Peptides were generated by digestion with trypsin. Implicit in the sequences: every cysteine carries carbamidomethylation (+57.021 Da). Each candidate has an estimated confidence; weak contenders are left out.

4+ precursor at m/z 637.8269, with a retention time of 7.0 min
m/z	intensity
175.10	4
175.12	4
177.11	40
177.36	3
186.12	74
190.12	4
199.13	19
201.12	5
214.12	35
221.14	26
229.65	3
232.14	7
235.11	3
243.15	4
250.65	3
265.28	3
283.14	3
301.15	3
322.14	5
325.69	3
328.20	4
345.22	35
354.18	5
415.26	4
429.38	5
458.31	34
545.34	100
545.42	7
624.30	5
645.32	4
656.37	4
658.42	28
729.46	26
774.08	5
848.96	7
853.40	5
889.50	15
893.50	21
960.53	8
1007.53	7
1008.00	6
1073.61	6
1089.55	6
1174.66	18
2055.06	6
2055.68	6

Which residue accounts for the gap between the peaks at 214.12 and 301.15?
They sit 87.03 apart, and that matches serine (S) (residue mass 87.03).

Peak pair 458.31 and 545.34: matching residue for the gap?
With a residue mass of 87.03, serine (S) matches the gap of 87.03.

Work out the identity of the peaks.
{"y1": 175.12, "a2": 186.12, "int LS": 201.12, "b2": 214.12, "y4 2+": 229.65, "y2": 232.14, "int AY": 235.11, "b3-H2O": 283.14, "b3": 301.15, "int SAY": 322.14, "y3-NH3": 328.20, "y3": 345.22, "b4-H2O": 354.18, "y4": 458.31, "y5": 545.34, "y12 2+": 656.37, "y6": 658.42, "y7": 729.46, "y16 2+": 848.96, "y8": 889.50, "y9": 960.53, "y19 2+": 1007.53, "y10": 1073.61, "y11": 1174.66}

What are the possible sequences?
NVSAYSTESVAQHTLACALSLLGR
Certainty: 0.99